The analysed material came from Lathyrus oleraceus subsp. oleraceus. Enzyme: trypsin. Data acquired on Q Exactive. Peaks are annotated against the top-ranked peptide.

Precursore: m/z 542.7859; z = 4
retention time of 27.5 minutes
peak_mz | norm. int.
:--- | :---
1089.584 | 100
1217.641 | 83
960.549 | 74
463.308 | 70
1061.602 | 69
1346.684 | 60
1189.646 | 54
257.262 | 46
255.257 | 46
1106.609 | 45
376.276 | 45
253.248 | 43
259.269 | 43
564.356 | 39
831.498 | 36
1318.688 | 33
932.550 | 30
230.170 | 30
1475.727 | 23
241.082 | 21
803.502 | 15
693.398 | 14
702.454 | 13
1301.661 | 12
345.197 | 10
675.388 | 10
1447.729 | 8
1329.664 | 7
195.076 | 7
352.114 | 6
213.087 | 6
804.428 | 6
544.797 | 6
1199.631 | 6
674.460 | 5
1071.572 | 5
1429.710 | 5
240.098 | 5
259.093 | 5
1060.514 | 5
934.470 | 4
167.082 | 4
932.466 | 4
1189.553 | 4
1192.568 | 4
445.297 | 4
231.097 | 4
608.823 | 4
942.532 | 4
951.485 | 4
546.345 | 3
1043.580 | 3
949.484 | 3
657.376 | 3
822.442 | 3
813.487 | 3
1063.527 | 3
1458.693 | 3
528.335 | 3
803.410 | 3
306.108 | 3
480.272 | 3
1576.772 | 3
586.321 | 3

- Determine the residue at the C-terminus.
  Lysine, written K.

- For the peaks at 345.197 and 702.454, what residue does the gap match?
  Peak-to-peak difference 357.257; matches lysine (K) with a TMT 6/10/11-plex tag, residue mass 357.258.

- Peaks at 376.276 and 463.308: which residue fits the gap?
  The separation is 87.032, consistent with serine (S) at residue mass 87.032.

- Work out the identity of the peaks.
  376.276	y1
463.308	y2
564.356	y3
693.398	y4
822.442	y5
951.485	y6
345.197	b1
702.454	b2
831.498	b3
960.549	b4
1089.584	b5
1217.641	b6
1346.684	b7
1475.727	b8
445.297	y2-H2O
546.345	y3-H2O
675.388	y4-H2O
804.428	y5-H2O
813.487	b3-H2O
942.532	b4-H2O
1071.572	b5-H2O
1199.631	b6-H2O
1329.664	b7-NH3
1458.693	b8-NH3
674.460	a2
803.502	a3
932.550	a4
1189.646	a6
1318.688	a7
1447.729	a8
213.087	int. ET-H2O
231.097	int. ET
241.082	int. EE-H2O
259.093	int. EE
230.170	intact tag

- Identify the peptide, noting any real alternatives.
  #1 [TMT6plex]-DK[TMT6plex]EEEQEEETSK[TMT6plex]: confident, 99%

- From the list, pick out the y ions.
  y1, y2, y3, y4, y5 and y6.

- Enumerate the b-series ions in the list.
  b1, b2, b3, b4, b5, b6, b7 and b8.

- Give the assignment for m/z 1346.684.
  The peak at m/z 1346.684 is the ion b7, which here means the first 7 residues (DKEEEQE), charge 1+.

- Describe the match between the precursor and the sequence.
  That is an error of +2.0 ppm, since the calculated m/z is 542.7848.